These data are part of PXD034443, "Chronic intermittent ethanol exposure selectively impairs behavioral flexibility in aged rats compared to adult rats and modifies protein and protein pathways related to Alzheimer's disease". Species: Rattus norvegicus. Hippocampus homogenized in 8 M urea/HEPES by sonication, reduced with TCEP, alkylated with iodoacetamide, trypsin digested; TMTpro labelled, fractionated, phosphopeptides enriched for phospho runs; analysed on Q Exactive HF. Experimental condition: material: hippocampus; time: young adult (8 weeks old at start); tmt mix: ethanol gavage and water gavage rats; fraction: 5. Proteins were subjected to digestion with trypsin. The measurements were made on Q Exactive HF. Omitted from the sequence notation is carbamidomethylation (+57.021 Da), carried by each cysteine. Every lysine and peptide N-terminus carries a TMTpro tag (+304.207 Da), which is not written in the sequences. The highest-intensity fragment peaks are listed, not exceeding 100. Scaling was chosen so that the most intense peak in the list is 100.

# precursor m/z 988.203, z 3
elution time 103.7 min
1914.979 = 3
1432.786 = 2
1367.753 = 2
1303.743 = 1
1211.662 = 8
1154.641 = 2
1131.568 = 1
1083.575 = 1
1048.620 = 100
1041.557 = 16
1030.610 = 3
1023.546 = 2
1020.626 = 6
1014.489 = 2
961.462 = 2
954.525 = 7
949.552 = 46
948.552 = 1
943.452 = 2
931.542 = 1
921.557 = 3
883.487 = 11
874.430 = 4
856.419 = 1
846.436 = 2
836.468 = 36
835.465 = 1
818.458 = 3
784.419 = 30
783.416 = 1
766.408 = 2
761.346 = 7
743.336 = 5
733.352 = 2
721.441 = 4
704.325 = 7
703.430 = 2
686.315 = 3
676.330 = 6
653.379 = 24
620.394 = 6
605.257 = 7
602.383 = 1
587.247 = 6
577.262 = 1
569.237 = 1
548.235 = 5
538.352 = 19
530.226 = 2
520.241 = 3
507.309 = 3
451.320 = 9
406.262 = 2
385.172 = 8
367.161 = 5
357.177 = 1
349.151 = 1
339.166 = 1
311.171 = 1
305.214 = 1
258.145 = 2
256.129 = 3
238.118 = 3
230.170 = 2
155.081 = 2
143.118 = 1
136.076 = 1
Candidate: TTLTDLVPGTEYGVGISAVMN[Deamidated]SK - 0.99
Mods: deamidation on N21 | Molecular formula: C118[13C]14H218N26[15N]4O43S | Calculated mass: 2961.5866 Da | Protein's organism: Rattus norvegicus | Observed mass: 2961.587 Da | Order not fixed by the main ion series: P8-T10, G13-V14
Labelled peaks:
136.076	imm(Y)
155.081	int(PG)
238.118	int(PGT-H2O)
256.129	int(PGT)
258.145	int(GIS)
305.214	whole tag
385.172	int(PGTE)
406.262	b1
451.320	y1
507.309	b2
538.352	y2
548.235	int(PGTEY)
602.383	b3-H2O
605.257	int(PGTEYG)
620.394	b3
653.379	y3
703.430	b4-H2O
721.441	b4
766.408	y4-H2O
784.419	y4
818.458	b5-H2O
836.468	b5
883.487	y5
921.557	a6
931.542	b6-H2O
949.552	b6
954.525	y6
1020.626	a7
1023.546	y7-H2O
1030.610	b7-H2O
1041.557	y7
1048.620	b7
1154.641	y8
1211.662	y9
1303.743	b10
1367.753	y11
1432.786	b11
1914.979	y16